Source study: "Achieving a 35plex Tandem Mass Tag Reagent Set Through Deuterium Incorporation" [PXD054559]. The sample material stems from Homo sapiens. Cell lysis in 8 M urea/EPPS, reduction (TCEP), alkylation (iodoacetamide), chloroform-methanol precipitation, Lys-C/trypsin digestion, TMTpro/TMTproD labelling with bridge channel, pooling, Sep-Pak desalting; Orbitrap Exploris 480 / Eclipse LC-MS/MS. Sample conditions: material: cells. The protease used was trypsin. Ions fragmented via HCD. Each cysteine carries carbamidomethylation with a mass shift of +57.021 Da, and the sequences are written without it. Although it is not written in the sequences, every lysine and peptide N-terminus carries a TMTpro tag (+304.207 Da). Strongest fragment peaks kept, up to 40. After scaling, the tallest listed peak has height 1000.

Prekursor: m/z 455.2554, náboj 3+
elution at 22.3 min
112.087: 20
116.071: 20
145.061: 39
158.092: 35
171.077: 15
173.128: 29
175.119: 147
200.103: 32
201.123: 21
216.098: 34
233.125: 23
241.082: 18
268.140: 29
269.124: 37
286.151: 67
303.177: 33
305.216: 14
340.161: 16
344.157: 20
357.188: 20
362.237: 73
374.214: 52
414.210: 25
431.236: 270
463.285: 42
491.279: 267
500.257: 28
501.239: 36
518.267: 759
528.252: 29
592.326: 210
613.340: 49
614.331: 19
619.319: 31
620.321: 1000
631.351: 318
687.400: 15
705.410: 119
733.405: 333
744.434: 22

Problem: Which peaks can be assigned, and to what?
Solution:
175.12  y1
303.18  y2
374.21  y3
431.24  y4
518.27  y5
631.35  y6
744.43  y7
362.24  b1
491.28  b2
620.32  b3
733.41  b4
158.09  y1-NH3
286.15  y2-NH3
357.19  y3-NH3
414.21  y4-NH3
500.26  y5-H2O
501.24  y5-NH3
613.34  y6-H2O
614.33  y6-NH3
463.29  a2
592.33  a3
705.41  a4
145.06  int SG
173.13  int LS-CO
200.10  int AQ
201.12  int LS
216.10  int SGA
344.16  int SGAQ
112.09  Imm-R-NH3
305.22  intact tag

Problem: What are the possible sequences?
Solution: GEEILSGAQR [firm]

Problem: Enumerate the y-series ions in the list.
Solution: y1, y2, y3, y4, y5, y6 and y7.

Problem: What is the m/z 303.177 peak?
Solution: Peak at m/z 303.177, assigned y2: the last 2 residues (QR), charge 1+.

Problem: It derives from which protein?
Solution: Aspartate--tRNA ligase, cytoplasmic (DARS1, P14868), residues 422 to 431.